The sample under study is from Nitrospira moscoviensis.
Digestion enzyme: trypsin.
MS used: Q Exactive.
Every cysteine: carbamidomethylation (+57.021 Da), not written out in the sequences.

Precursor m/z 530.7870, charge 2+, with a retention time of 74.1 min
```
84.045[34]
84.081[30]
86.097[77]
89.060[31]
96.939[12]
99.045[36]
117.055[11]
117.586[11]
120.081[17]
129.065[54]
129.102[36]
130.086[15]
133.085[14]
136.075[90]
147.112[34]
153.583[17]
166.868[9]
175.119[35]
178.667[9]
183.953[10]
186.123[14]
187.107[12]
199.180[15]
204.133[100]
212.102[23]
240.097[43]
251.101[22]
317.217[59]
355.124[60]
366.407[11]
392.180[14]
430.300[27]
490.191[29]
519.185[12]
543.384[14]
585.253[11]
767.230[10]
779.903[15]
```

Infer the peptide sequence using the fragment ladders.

The precursor sits at m/z 530.7870 with charge 2+, so the neutral mass is 1059.559 Da.

y ions in order from the C-terminus, measured from water plus a proton (19.018):
y1 147.112: +128.094 = K
y2 204.133: +57.021 = G
y3 317.217: +113.084 = L/I
y4 430.300: +113.083 = L/I
y5 543.384: +113.084 = L/I
Gap between the last y ion and the whole peptide (MH+): 517.18 = residues left unassigned

b ions in order from the N-terminus, measured from a proton (1.007):
b? 240.097: +239.090 = residues left unassigned
b? 355.124: +115.027 = D

b 355.124 plus y 543.384 differs from the neutral mass plus two protons by 163.07 = Y

That gives (239.090 Da)DYLLLGK; these steps do not settle the rest. Read L as L or I.

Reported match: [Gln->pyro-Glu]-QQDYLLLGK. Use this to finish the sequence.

[Gln->pyro-Glu]-QQ accounts for the 239.090 gap (calc. 239.091).
Peptide mass: 1059.560 Da (calculated).

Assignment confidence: 0.99
Fragment annotation: a1 84.045 | imm. K-NH3 84.081 | imm. L/I 86.097 | y1-H2O 129.102 | y1-NH3 130.086 | imm. Y 136.075 | y1 147.112 | y2-H2O 186.123 | y2-NH3 187.107 | y2 204.133 | a2 212.102 | b2 240.097 | y3 317.217 | b3 355.124 | internal DYL 392.180 | y4 430.300 | y5 543.384